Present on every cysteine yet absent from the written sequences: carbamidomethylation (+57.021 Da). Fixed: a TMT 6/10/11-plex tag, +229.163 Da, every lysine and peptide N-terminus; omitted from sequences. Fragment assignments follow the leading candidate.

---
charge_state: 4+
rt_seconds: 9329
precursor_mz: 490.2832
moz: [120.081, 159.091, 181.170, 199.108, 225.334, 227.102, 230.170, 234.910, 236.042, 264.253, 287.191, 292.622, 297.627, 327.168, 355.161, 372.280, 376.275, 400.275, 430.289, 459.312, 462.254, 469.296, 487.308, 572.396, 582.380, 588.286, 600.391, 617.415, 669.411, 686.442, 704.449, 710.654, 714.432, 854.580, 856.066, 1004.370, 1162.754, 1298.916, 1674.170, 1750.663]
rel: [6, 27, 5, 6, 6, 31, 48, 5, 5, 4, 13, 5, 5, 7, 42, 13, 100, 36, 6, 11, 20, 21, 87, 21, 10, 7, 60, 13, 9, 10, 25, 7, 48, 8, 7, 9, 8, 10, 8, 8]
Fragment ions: 376.275: y1+ +K, 617.415: y3+ +QL, 704.449: y4+ +S, 287.191: b1+ +G, 400.275: b2+ +I, 487.308: b3+ +S, 600.391: b4+ +L, 714.432: b5+ +N, 686.442: y4-H2O+, 469.296: b3-H2O+, 582.380: b4-H2O+, 372.280: a2+, 459.312: a3+, 572.396: a4+, 199.108: internal-PE-CO, 227.102: internal-PE, 355.161: internal-PEQ, 159.091: imm(W), 230.170: intact tag
ID: GISLNPEQWSQLK, probability 99%
Mods: only the fixed ones
Formula: C83[13C]8H146N20[15N]2O25
Monoisotopic mass: 1957.1039 Da
Mass error: -0.1 ppm
Explained intensity: 80%
Protein match: Activated RNA polymerase II transcriptional coactivator p15 (SUB1, P53999)
Taxon: Homo sapiens
Neutral mass: 1957.104 Da
Order taken from the database: P6-W9, Q11-L12

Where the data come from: Taxonomy: Homo sapiens. Recorded for this sample: material: lung tissue; clinical group: never-smoker lung adenocarcinoma without EGFR or ALK alteration; extract: tryptic peptides, high-pH reversed-phase fraction, global proteome; fraction: 12. Digestion protease: trypsin. Instrument and fragmentation method: Q Exactive, HCD.